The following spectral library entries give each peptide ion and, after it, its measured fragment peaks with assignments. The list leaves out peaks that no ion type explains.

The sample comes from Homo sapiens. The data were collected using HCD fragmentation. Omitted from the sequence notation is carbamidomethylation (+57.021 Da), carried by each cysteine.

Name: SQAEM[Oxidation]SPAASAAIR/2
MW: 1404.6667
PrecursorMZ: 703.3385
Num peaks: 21
175.120 20 y1
199.072 6 b2-NH3
216.099 79 b2
271.179 5 y2-NH3
287.137 22 b3
348.124 8 int. AEM[Oxidation]
359.243 8 y3
416.179 21 b4
430.280 7 y4
435.158 6 int. AEM[Oxidation]S
517.315 21 y5
588.345 6 y6
595.799 9 y12 2+
659.382 5 y7
756.438 100 y8
843.472 97 y9
926.514 21 y10-CH4SO
990.515 43 y10
1055.557 8 y11-CH4SO
1119.556 27 y11
1190.599 41 y12
Certainty: 99%

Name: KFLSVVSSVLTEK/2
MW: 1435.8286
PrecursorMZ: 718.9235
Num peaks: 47
120.081 14 Imm-F
129.103 100 y1-H2O
130.087 9 y1-NH3
147.113 17 y1
173.129 2 int. LS-CO
187.145 5 int. LT-CO
201.124 2 int. LS
203.103 11 int. TE-CO
213.088 6 int. TE-H2O
215.139 2 int. LT
231.098 12 int. TE
233.166 6 int. FL-CO
248.178 2 a2
258.145 8 y2-H2O
259.146 8 b2-NH3
261.161 5 int. FL
276.171 16 b2
361.262 6 a3
371.245 23 b3-H2O
372.233 5 b3-NH3
377.205 23 y3
389.256 23 b3
458.277 9 b4-H2O
472.279 2 y4-H2O
476.290 9 b4
490.289 19 y4
547.362 7 a5
557.346 10 b5-H2O
575.356 18 b5
589.363 7 y5
646.431 2 a6
674.422 10 b6
676.391 13 y6
709.923 15 parent-H2O 2+
710.420 22 parent-H2O 2+ 13C
761.456 4 b7
763.422 45 y7
830.487 4 b8-H2O
848.490 5 b8
862.490 58 y8
929.544 2 b9-H2O
961.562 28 y9
1048.593 70 y10
1272.723 2 b12-H2O
1290.733 5 b12
1291.735 5 b12 13C
1308.747 40 y12
Certainty: 99%

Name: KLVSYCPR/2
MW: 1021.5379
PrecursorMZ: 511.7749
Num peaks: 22
101.107 11 a1
112.087 5 Imm-R-NH3
133.043 7 Imm-C(cam)
136.075 41 Imm-Y
158.091 6 y1-NH3
175.119 23 y1
214.191 4 a2
224.175 12 b2-H2O
225.158 9 b2-NH3
242.185 19 b2
254.160 4 y2-H2O
255.144 21 y2-NH3
272.171 9 y2
323.243 6 b3-H2O
341.255 6 b3
415.175 8 y3-NH3
463.257 6 int. LVSY
595.261 10 y4
682.296 56 y5
763.352 5 y6-H2O
781.361 100 y6
894.447 54 y7
Certainty: 99%

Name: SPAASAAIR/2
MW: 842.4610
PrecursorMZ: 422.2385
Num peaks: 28
115.087 2 int. AA-CO
141.103 8 int. PA-CO
143.082 3 int. AA
157.098 43 a2
157.110 2 y1-H2O
159.077 1 int. AS
169.098 12 int. PA
175.119 12 y1
185.093 39 b2
212.103 1 int. AAS-H2O
230.114 6 int. AAS
238.119 10 b3-H2O
240.135 5 int. PAA
256.130 31 b3
271.177 2 y2-NH3
299.172 5 a4
327.167 8 b4
359.242 8 y3
369.716 3 y8-H2O 2+
378.723 46 y8 2+
413.236 2 parent-H2O 2+
430.280 13 y4
517.311 67 y5
570.340 2 y6-H2O
588.349 75 y6
641.370 2 y7-H2O
659.386 100 y7
756.439 2 y8
Certainty: 99%

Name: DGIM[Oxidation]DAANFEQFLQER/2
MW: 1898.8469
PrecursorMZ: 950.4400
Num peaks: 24
120.081 18 Imm-F
175.120 31 y1
258.144 19 a3
263.069 33 int. M[Oxidation]D
286.140 36 b3
304.163 10 y2
334.108 10 int. M[Oxidation]DA
432.221 46 y3
433.175 23 b4
530.192 11 b5-H2O
545.306 31 y4
548.204 7 b5
601.232 8 b6-H2O
690.275 5 b7
692.378 37 y5
803.400 8 y6-NH3
820.426 40 y6
1096.541 64 y8
1193.551 9 y9-NH3
1210.586 100 y9
1264.604 7 y10-NH3
1281.627 80 y10
1352.653 17 y11
1467.679 37 y12
Certainty: 99%

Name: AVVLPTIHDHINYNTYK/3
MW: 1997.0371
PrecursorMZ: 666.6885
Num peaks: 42
110.072 9 Imm-H
129.103 13 y1-H2O
130.086 6 y1-NH3
136.076 14 Imm-Y
143.118 49 a2
147.113 10 y1
171.113 55 b2
171.149 3 int. VV-CO
181.097 8 int. PT-H2O
185.165 16 int. VL-CO
187.145 7 int. TI-CO
199.108 6 int. PT
199.145 2 int. VV
213.161 6 int. VL
215.139 11 int. TI
216.098 2 int. NT
228.135 2 int. IN
251.152 2 int. IH
253.094 5 int. HD
270.182 46 b3
294.182 5 int. LPT-H2O
310.178 9 y2
312.192 5 int. LPT
366.177 2 int. IHD
411.221 3 y3
525.263 4 y4
564.276 8 int. PTIHD
652.806 11 y10 2+
671.309 3 y5-NH3
688.333 5 y5
701.341 7 int. PTIHDH
709.348 7 y11 2+
759.877 10 y12 2+
799.395 11 y13-H2O 2+
799.892 16 y13-NH3 2+
802.374 10 y6
808.398 100 y13 2+
864.938 25 y14 2+
905.967 2 y15-NH3 2+
914.475 25 y15 2+
1052.519 13 y8
1304.602 13 y10
Certainty: 99%